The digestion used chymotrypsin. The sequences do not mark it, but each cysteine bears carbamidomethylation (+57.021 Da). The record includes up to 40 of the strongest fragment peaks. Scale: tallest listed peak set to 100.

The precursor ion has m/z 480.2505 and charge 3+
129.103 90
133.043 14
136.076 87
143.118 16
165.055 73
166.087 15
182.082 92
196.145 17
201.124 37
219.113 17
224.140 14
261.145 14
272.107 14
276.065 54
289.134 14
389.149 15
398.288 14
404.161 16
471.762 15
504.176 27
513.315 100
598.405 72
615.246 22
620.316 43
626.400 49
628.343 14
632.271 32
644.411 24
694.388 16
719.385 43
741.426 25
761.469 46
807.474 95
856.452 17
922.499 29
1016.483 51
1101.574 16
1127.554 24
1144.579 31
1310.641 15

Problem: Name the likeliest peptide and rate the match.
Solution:
#1 KCDIDIRKDLY (almost certain, 99%)

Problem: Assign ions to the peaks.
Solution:
182.082 y(1)
694.388 y(5)
807.474 y(6)
922.499 y(7)
1310.641 y(10)
289.134 b(2)
404.161 b(3)
632.271 b(5)
1144.579 b(9)
272.107 b(2)-NH3
615.246 b(5)-NH3
1127.554 b(9)-NH3
389.149 int CDI
398.288 int IRK
504.176 int CDID
513.315 int DIRK
133.043 C(cam) immonium
136.076 Y immonium